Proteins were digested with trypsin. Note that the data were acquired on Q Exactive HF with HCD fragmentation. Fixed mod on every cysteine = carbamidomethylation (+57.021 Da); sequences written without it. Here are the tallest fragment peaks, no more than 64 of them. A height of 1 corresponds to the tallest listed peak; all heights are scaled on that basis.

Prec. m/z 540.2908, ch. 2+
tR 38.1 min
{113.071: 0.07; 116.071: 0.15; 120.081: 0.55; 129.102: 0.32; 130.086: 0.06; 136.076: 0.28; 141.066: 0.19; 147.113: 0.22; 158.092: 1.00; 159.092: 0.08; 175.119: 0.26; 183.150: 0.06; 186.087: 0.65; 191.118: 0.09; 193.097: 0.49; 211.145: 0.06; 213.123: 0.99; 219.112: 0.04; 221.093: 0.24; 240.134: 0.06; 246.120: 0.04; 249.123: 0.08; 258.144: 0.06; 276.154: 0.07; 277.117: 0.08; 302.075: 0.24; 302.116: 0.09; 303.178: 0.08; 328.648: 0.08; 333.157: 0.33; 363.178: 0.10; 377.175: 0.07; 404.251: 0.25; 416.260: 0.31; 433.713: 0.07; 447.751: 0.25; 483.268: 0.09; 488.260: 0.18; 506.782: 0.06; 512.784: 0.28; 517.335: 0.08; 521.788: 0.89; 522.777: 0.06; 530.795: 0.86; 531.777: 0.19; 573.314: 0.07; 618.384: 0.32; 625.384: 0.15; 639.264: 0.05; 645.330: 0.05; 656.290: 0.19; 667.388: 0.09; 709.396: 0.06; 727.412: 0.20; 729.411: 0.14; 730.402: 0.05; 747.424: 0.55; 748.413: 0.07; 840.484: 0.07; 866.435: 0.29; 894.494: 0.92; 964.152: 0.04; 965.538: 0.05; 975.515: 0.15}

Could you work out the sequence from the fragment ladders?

Precursor neutral mass is 1078.567 Da (m/z 540.2908, charge state 2+).

y-ion series, C-terminus onward, starting at 19.018 (water plus a proton):
y1 147.113: +128.095 = K
y2 276.154: +129.041 = E
y3 404.251: +128.097 = K
y4 517.335: +113.084 = L/I
y5 618.384: +101.049 = T
y6 747.424: +129.040 = E
y7 894.494: +147.070 = F
y8 965.538: +71.044 = A
Whole peptide (MH+) minus the last y ion: 114.04 = N

b series | from N-terminus | start H+ (1.007):
b2 186.087: +185.080 = maybe A + N, or G + Q; order not shown
b3 333.157: +147.070 = F

For the matched peptide, NAFETIKEK, the calculated mass is 1078.566 Da. The masses do not tell L from I, so that choice is not read from the ladders.

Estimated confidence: 99%
Annotation: y1 = 147.11, y2 = 276.15, y3 = 404.25, y4 = 517.34, y5 = 618.38, y6 = 747.42, y7 = 894.49, y7^2 = 447.75, y8 = 965.54, y8^2 = 483.27, b2 = 186.09, b3 = 333.16, y1-18 = 129.10, y1-17 = 130.09, y2-18 = 258.14, y6-18 = 729.41, y6-17 = 730.40, a2 = 158.09, precursor-17^2 = 531.78, internal AF-28 = 191.12, internal AF = 219.11, internal FE-28 = 249.12, internal FE = 277.12, immonium F = 120.08